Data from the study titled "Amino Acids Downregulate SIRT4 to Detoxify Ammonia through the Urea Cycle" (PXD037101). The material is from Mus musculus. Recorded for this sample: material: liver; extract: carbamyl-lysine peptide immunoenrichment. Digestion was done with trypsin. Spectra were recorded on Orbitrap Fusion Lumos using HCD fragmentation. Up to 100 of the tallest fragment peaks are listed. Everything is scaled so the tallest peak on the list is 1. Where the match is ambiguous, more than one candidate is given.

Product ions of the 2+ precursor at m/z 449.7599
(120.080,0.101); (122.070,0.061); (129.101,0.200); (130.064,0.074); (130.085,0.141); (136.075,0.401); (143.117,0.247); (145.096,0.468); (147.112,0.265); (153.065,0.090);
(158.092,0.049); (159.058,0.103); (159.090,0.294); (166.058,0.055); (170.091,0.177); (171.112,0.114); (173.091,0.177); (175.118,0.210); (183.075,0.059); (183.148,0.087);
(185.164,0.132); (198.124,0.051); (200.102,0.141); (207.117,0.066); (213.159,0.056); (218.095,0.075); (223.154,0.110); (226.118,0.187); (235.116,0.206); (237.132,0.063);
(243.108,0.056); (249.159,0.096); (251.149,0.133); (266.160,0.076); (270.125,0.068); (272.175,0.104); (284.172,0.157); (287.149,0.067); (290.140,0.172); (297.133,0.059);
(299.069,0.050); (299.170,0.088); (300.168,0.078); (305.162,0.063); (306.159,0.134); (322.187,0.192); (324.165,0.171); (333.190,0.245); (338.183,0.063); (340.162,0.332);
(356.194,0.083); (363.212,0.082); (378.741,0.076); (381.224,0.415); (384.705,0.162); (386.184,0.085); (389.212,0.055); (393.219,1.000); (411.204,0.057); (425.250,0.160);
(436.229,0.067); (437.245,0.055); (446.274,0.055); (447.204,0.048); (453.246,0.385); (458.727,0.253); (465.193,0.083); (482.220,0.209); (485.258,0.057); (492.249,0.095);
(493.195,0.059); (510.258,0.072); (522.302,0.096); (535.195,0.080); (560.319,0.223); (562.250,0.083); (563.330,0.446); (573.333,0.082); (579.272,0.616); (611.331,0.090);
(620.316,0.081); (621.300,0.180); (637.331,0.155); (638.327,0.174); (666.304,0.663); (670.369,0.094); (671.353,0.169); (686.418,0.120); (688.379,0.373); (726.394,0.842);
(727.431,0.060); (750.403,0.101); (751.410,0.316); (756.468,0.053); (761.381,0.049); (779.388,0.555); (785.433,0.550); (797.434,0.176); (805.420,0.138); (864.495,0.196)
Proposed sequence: LPQNIWK 99%
PTMs: none
Molecular formula: C43H67N11O10
Matched intensity: 27%
Cleavages seen: 6 of 6
Measured neutral mass: 897.505 Da
Order taken from the database: none
Peak identities:
y1-H2O: 129.10
y1-NH3: 130.09
y1: 147.11
Imm-W: 159.09
a2: 183.15
y2: 333.19
internal PQN: 340.16
internal QNI: 356.19
y6-NH3 2+: 384.71
y6 2+: 393.22
a4: 425.25
y3: 446.27
b4: 453.25
y4: 560.32
y5-NH3: 671.35
y5: 688.38
y6: 785.43
Another precursor seems to contribute: VAQWLIQEPHK, 3+, precursor 450.25. Ions: b2 171.11, y2 284.17, b3 299.17, y3 381.22, y5 638.33, y6 751.41, y7 864.50